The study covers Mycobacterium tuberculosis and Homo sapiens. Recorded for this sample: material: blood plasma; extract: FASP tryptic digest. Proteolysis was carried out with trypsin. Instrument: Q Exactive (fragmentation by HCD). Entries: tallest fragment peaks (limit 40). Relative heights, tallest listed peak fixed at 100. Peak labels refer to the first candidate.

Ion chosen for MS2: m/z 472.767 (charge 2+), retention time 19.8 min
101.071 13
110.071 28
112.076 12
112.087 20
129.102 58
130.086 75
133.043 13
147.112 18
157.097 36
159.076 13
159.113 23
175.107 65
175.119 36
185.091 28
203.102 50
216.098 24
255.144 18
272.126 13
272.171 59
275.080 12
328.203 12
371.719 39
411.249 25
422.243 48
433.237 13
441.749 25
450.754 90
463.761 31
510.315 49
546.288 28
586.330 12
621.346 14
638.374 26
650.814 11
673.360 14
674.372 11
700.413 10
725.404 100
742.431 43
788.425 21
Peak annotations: 175.12 -> y1, 272.17 -> y2, 328.20 -> y5++, 742.43 -> y6, 371.72 -> y6++, 422.24 -> y7++, 203.10 -> b2, 673.36 -> b6, 255.14 -> y2-NH3, 411.25 -> y3-NH3, 510.32 -> y4-NH3, 638.37 -> y5-NH3, 725.40 -> y6-NH3, 185.09 -> b2-H2O, 272.13 -> b3-H2O, 175.11 -> a2, 463.76 -> p-H2O++, 216.10 -> int(SQ), 101.07 -> imm. Q, 112.09 -> imm. R-NH3
ID: TTSQVRPR
Estimated probability: 99%
Bond coverage: 5 of 7
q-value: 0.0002
Observed mass: 943.519 Da
Order not shown by the fragments: Q4-R6